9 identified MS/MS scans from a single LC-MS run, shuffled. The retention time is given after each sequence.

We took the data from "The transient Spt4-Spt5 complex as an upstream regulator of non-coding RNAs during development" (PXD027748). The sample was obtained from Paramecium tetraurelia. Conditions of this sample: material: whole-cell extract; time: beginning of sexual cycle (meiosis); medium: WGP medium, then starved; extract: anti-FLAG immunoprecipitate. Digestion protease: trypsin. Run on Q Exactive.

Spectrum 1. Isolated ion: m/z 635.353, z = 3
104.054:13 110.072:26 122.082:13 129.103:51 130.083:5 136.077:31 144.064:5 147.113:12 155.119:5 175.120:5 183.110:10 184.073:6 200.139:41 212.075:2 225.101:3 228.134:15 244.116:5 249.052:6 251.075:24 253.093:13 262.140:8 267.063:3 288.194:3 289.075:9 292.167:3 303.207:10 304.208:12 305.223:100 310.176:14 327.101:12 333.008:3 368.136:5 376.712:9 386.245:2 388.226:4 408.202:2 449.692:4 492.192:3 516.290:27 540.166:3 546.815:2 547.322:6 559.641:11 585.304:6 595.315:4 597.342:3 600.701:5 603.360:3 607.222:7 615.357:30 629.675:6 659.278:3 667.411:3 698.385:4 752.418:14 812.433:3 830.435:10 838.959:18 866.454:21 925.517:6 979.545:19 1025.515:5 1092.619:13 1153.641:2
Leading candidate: NLNNDKLIINHVQVNR (confidence 99%)
Fragment ions:
104.054 13 unknown
110.072 26 imm H
122.082 13 unknown
129.103 51 unknown
130.083 5 unknown
136.077 31 unknown
144.064 5 unknown
147.113 12 unknown
155.119 5 unknown
175.120 5 y1
183.110 10 unknown
184.073 6 unknown
200.139 41 a2
212.075 2 unknown
225.101 3 unknown
228.134 15 b2
244.116 5 unknown
249.052 6 unknown
251.075 24 unknown
253.093 13 unknown
262.140 8 unknown
267.063 3 unknown
288.194 3 unknown
289.075 9 unknown
292.167 3 unknown
303.207 10 unknown
304.208 12 unknown
305.223 100 unknown
310.176 14 unknown
327.101 12 unknown
333.008 3 unknown
368.136 5 unknown
376.712 9 y6 2+
386.245 2 unknown
388.226 4 y3
408.202 2 unknown
449.692 4 unknown
492.192 3 unknown
516.290 27 y4
540.166 3 unknown
546.815 2 y9 2+
547.322 6 unknown
559.641 11 y14 3+
585.304 6 unknown
595.315 4 unknown
597.342 3 y15 3+
600.701 5 unknown
603.360 3 y10 2+
607.222 7 unknown
615.357 30 y5
629.675 6 prec-NH3 3+
659.278 3 unknown
667.411 3 y11 2+
698.385 4 unknown
752.418 14 y6
812.433 3 b7
830.435 10 y14-NH3 2+
838.959 18 y14 2+
866.454 21 y7
925.517 6 b8
979.545 19 y8
1025.515 5 unknown
1092.619 13 y9
1153.641 2 unknown
tR = 61.1 min

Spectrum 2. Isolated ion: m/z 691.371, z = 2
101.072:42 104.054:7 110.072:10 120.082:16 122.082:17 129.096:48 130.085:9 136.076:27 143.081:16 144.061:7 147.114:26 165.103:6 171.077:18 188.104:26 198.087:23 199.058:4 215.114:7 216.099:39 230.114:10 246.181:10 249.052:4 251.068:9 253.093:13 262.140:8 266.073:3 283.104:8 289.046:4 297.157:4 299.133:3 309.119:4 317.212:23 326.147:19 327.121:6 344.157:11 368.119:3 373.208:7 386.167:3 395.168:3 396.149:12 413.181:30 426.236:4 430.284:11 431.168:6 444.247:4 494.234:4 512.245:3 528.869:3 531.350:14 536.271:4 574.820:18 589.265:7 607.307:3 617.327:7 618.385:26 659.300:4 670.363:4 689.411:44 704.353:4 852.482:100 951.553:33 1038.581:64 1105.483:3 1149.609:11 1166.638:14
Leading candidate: NTQSVYASTLAVK (confidence 99%)
Fragment ions:
101.072 42 imm Q
104.054 7 unknown
110.072 10 unknown
120.082 16 unknown
122.082 17 unknown
129.096 48 unknown
130.085 9 y1-NH3
136.076 27 imm Y
143.081 16 unknown
144.061 7 unknown
147.114 26 y1
165.103 6 unknown
171.077 18 unknown
188.104 26 a2
198.087 23 b2-H2O
199.058 4 unknown
215.114 7 unknown
216.099 39 b2
230.114 10 internal-TQ
246.181 10 y2
249.052 4 unknown
251.068 9 unknown
253.093 13 unknown
262.140 8 unknown
266.073 3 unknown
283.104 8 unknown
289.046 4 unknown
297.157 4 unknown
299.133 3 unknown
309.119 4 unknown
317.212 23 y3
326.147 19 b3-H2O
327.121 6 unknown
344.157 11 b3
368.119 3 unknown
373.208 7 internal-ASTL
386.167 3 unknown
395.168 3 unknown
396.149 12 unknown
413.181 30 b4-H2O
426.236 4 unknown
430.284 11 unknown
431.168 6 unknown
444.247 4 unknown
494.234 4 unknown
512.245 3 b5-H2O
528.869 3 unknown
531.350 14 y5
536.271 4 unknown
574.820 18 y11-H2O 2+
589.265 7 unknown
607.307 3 unknown
617.327 7 unknown
618.385 26 y6
659.300 4 unknown
670.363 4 unknown
689.411 44 y7
704.353 4 unknown
852.482 100 y8
951.553 33 y9
1038.581 64 y10
1105.483 3 unknown
1149.609 11 y11-NH3
1166.638 14 y11
tR = 60.4 min

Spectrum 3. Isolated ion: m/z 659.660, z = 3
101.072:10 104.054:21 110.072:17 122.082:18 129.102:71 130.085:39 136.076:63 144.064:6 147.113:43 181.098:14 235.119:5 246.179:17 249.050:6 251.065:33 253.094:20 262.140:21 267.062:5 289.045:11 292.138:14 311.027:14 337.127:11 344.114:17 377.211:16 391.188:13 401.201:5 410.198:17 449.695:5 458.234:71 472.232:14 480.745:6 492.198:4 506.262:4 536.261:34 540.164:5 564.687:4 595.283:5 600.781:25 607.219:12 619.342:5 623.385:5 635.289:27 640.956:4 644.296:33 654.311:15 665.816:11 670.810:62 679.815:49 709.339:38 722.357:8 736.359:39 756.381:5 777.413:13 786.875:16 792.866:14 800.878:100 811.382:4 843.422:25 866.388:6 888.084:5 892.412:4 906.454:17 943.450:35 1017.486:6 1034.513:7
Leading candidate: YQFRNPHQESALEMVK (confidence 99%)
Fragment ions:
101.072 10 unknown
104.054 21 imm M
110.072 17 imm H
122.082 18 unknown
129.102 71 y1-H2O
130.085 39 y1-NH3
136.076 63 imm Y
144.064 6 unknown
147.113 43 y1
181.098 14 unknown
235.119 5 internal-PH
246.179 17 y2
249.050 6 unknown
251.065 33 unknown
253.094 20 unknown
262.140 21 unknown
267.062 5 unknown
289.045 11 unknown
292.138 14 unknown
311.027 14 unknown
337.127 11 unknown
344.114 17 unknown
377.211 16 unknown
391.188 13 unknown
401.201 5 internal-ESAL
410.198 17 unknown
449.695 5 unknown
458.234 71 unknown
472.232 14 b7 2+
480.745 6 unknown
492.198 4 unknown
506.262 4 y4
536.261 34 b8 2+
540.164 5 unknown
564.687 4 unknown
595.283 5 unknown
600.781 25 b9 2+
607.219 12 unknown
619.342 5 y5
623.385 5 unknown
635.289 27 b10-H2O 2+
640.956 4 unknown
644.296 33 b10 2+
654.311 15 unknown
665.816 11 unknown
670.810 62 b11-H2O 2+
679.815 49 b11 2+
709.339 38 b5
722.357 8 unknown
736.359 39 b12 2+
756.381 5 unknown
777.413 13 y7
786.875 16 unknown
792.866 14 unknown
800.878 100 b13 2+
811.382 4 unknown
843.422 25 y14 2+
866.388 6 b14 2+
888.084 5 unknown
892.412 4 unknown
906.454 17 y8
943.450 35 b7
1017.486 6 y9-NH3
1034.513 7 y9
tR = 63.8 min

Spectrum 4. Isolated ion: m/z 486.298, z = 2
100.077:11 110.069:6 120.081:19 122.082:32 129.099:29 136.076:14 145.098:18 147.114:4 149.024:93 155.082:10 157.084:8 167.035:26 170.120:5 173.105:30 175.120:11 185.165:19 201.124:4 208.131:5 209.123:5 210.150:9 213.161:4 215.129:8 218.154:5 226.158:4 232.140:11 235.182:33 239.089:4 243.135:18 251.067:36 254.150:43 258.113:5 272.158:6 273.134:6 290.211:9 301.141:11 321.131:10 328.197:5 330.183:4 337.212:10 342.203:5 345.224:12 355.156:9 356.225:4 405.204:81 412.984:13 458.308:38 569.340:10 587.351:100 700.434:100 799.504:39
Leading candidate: ATVIEIIGR (confidence 99%)
Fragment ions:
100.077 11 unknown
110.069 6 unknown
120.081 19 unknown
122.082 32 unknown
129.099 29 unknown
136.076 14 unknown
145.098 18 a2
147.114 4 unknown
149.024 93 unknown
155.082 10 b2-H2O
157.084 8 unknown
167.035 26 unknown
170.120 5 unknown
173.105 30 unknown
175.120 11 y1
185.165 19 internal-VI-CO
201.124 4 internal-TV
208.131 5 unknown
209.123 5 unknown
210.150 9 unknown
213.161 4 internal-VI
215.129 8 unknown
218.154 5 unknown
226.158 4 unknown
232.140 11 y2
235.182 33 unknown
239.089 4 unknown
243.135 18 internal-IE
251.067 36 unknown
254.150 43 b3-H2O
258.113 5 unknown
272.158 6 b3
273.134 6 unknown
290.211 9 unknown
301.141 11 unknown
321.131 10 unknown
328.197 5 y3-NH3
330.183 4 unknown
337.212 10 unknown
342.203 5 internal-VIE
345.224 12 y3
355.156 9 unknown
356.225 4 unknown
405.204 81 unknown
412.984 13 unknown
458.308 38 y4
569.340 10 y5-H2O
587.351 100 y5
700.434 100 y6
799.504 39 y7
tR = 79.8 min

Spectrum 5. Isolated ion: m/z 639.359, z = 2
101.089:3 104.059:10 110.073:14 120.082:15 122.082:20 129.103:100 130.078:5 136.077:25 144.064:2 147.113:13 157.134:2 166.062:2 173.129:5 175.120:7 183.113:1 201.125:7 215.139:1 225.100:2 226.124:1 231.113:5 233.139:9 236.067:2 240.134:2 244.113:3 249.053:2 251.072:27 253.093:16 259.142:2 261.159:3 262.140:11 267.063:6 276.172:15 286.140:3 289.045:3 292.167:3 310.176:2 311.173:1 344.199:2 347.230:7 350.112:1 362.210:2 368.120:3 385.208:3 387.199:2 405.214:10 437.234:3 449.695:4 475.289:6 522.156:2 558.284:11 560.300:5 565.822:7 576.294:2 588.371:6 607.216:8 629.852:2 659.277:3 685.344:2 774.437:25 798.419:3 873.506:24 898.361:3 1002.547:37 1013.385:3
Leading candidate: FKEVGEIQSLK (confidence 99%)
Fragment ions:
101.089 3 unknown
104.059 10 unknown
110.073 14 unknown
120.082 15 imm F
122.082 20 unknown
129.103 100 y1-H2O
130.078 5 unknown
136.077 25 unknown
144.064 2 unknown
147.113 13 y1
157.134 2 unknown
166.062 2 unknown
173.129 5 unknown
175.120 7 unknown
183.113 1 unknown
201.125 7 unknown
215.139 1 unknown
225.100 2 unknown
226.124 1 unknown
231.113 5 unknown
233.139 9 unknown
236.067 2 unknown
240.134 2 unknown
244.113 3 unknown
249.053 2 unknown
251.072 27 unknown
253.093 16 unknown
259.142 2 b2-NH3
261.159 3 unknown
262.140 11 unknown
267.063 6 unknown
276.172 15 b2
286.140 3 internal-EVG
289.045 3 unknown
292.167 3 unknown
310.176 2 unknown
311.173 1 unknown
344.199 2 unknown
347.230 7 y3
350.112 1 unknown
362.210 2 unknown
368.120 3 unknown
385.208 3 unknown
387.199 2 unknown
405.214 10 b3
437.234 3 unknown
449.695 4 unknown
475.289 6 y4
522.156 2 unknown
558.284 11 unknown
560.300 5 unknown
565.822 7 y10 2+
576.294 2 unknown
588.371 6 y5
607.216 8 unknown
629.852 2 unknown
659.277 3 unknown
685.344 2 unknown
774.437 25 y7
798.419 3 unknown
873.506 24 y8
898.361 3 unknown
1002.547 37 y9
1013.385 3 unknown
tR = 58.4 min

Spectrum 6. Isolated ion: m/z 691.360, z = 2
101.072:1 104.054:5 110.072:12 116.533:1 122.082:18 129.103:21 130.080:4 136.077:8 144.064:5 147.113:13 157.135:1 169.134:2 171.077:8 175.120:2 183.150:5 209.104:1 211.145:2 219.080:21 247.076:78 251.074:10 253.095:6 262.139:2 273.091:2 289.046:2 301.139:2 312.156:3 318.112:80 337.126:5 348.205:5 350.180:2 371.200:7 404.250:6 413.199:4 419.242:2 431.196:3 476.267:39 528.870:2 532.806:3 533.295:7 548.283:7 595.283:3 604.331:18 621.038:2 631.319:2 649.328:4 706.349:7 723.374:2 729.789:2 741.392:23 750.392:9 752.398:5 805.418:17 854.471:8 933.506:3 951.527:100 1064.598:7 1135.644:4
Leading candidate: DMALPLHAETGVK (confidence 99%)
Fragment ions:
101.072 1 unknown
104.054 5 imm M
110.072 12 imm H
116.533 1 unknown
122.082 18 unknown
129.103 21 y1-H2O
130.080 4 unknown
136.077 8 unknown
144.064 5 unknown
147.113 13 y1
157.135 1 unknown
169.134 2 unknown
171.077 8 unknown
175.120 2 unknown
183.150 5 internal-LP-CO
209.104 1 internal-HA
211.145 2 internal-LP
219.080 21 a2
247.076 78 b2
251.074 10 unknown
253.095 6 unknown
262.139 2 unknown
273.091 2 unknown
289.046 2 unknown
301.139 2 unknown
312.156 3 unknown
318.112 80 b3
337.126 5 unknown
348.205 5 internal-PLH
350.180 2 unknown
371.200 7 y7 2+
404.250 6 y4
413.199 4 unknown
419.242 2 internal-PLHA
431.196 3 b4
476.267 39 y9 2+
528.870 2 unknown
532.806 3 y10 2+
533.295 7 y5
548.283 7 internal-PLHAE
595.283 3 unknown
604.331 18 y6
621.038 2 unknown
631.319 2 unknown
649.328 4 internal-PLHAET
706.349 7 unknown
723.374 2 y7-H2O
729.789 2 unknown
741.392 23 y7
750.392 9 unknown
752.398 5 unknown
805.418 17 unknown
854.471 8 y8
933.506 3 y9-H2O
951.527 100 y9
1064.598 7 y10
1135.644 4 y11
tR = 68.7 min

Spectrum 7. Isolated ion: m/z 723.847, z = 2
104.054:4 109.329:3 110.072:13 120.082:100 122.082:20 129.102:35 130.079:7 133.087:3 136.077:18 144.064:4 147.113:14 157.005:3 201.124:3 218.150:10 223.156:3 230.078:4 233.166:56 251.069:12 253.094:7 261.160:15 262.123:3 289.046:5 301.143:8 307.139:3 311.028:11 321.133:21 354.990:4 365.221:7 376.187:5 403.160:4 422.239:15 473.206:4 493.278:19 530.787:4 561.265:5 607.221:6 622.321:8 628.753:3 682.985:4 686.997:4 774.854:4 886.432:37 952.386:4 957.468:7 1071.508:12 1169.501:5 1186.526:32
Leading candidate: FLDNAYTEAGFAK (confidence 99%)
Fragment ions:
104.054 4 unknown
109.329 3 unknown
110.072 13 unknown
120.082 100 imm F
122.082 20 unknown
129.102 35 y1-H2O
130.079 7 unknown
133.087 3 unknown
136.077 18 imm Y
144.064 4 unknown
147.113 14 y1
157.005 3 unknown
201.124 3 y2-NH3
218.150 10 y2
223.156 3 unknown
230.078 4 internal-DN
233.166 56 a2
251.069 12 unknown
253.094 7 unknown
261.160 15 b2
262.123 3 unknown
289.046 5 unknown
301.143 8 unknown
307.139 3 unknown
311.028 11 unknown
321.133 21 unknown
354.990 4 unknown
365.221 7 y3
376.187 5 b3
403.160 4 unknown
422.239 15 y4
473.206 4 b4-NH3
493.278 19 y5
530.787 4 unknown
561.265 5 b5
607.221 6 unknown
622.321 8 y6
628.753 3 unknown
682.985 4 unknown
686.997 4 unknown
774.854 4 unknown
886.432 37 y8
952.386 4 unknown
957.468 7 y9
1071.508 12 y10
1169.501 5 y11-NH3
1186.526 32 y11
tR = 79.3 min

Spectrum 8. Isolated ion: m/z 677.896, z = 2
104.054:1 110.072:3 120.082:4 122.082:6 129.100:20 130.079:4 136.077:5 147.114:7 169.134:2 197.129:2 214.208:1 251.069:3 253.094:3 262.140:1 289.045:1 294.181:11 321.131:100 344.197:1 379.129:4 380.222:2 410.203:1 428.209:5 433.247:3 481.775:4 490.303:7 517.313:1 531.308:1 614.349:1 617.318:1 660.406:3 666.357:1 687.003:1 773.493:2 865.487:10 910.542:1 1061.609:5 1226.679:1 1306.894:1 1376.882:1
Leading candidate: KAGSTHLGLPVFK (confidence 99%)
Fragment ions:
104.054 1 unknown
110.072 3 imm H
120.082 4 imm F
122.082 6 unknown
129.100 20 unknown
130.079 4 unknown
136.077 5 unknown
147.114 7 y1
169.134 2 unknown
197.129 2 unknown
214.208 1 unknown
251.069 3 unknown
253.094 3 unknown
262.140 1 unknown
289.045 1 unknown
294.181 11 y2
321.131 100 unknown
344.197 1 b4
379.129 4 unknown
380.222 2 unknown
410.203 1 unknown
428.209 5 b5-NH3
433.247 3 b9 2+
481.775 4 b10 2+
490.303 7 y4
517.313 1 unknown
531.308 1 b11 2+
614.349 1 unknown
617.318 1 unknown
660.406 3 y6
666.357 1 unknown
687.003 1 unknown
773.493 2 y7
865.487 10 b9
910.542 1 y8
1061.609 5 b11
1226.679 1 y12
1306.894 1 unknown
1376.882 1 unknown
tR = 70.9 min

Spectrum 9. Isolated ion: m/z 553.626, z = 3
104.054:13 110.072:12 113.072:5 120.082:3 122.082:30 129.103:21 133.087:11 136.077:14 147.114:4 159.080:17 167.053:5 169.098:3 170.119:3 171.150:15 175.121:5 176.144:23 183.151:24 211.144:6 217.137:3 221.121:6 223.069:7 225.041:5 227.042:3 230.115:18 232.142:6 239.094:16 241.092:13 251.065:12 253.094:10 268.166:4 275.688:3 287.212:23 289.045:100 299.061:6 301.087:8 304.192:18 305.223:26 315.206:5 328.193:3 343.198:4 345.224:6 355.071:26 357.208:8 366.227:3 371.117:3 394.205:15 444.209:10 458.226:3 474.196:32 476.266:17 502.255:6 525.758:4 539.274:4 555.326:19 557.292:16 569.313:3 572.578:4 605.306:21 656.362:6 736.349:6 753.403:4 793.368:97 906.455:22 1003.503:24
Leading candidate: TGAIVDVPIGMEMLGR (confidence 99%)
Fragment ions:
104.054 13 imm M
110.072 12 unknown
113.072 5 unknown
120.082 3 unknown
122.082 30 unknown
129.103 21 unknown
133.087 11 unknown
136.077 14 unknown
147.114 4 unknown
159.080 17 unknown
167.053 5 unknown
169.098 3 unknown
170.119 3 unknown
171.150 15 unknown
175.121 5 y1
176.144 23 unknown
183.151 24 unknown
211.144 6 unknown
217.137 3 unknown
221.121 6 unknown
223.069 7 unknown
225.041 5 unknown
227.042 3 unknown
230.115 18 b3
232.142 6 y2
239.094 16 unknown
241.092 13 unknown
251.065 12 unknown
253.094 10 unknown
268.166 4 internal-PIG
275.688 3 unknown
287.212 23 unknown
289.045 100 unknown
299.061 6 unknown
301.087 8 unknown
304.192 18 unknown
305.223 26 unknown
315.206 5 a4
328.193 3 y3-NH3
343.198 4 b4
345.224 6 y3
355.071 26 unknown
357.208 8 unknown
366.227 3 unknown
371.117 3 unknown
394.205 15 unknown
444.209 10 unknown
458.226 3 unknown
474.196 32 unknown
476.266 17 y4
502.255 6 y9 2+
525.758 4 unknown
539.274 4 b6-H2O
555.326 19 unknown
557.292 16 b6
569.313 3 unknown
572.578 4 unknown
605.306 21 y5
656.362 6 b7
736.349 6 y6
753.403 4 b8
793.368 97 y7
906.455 22 y8
1003.503 24 y9
tR = 115.3 min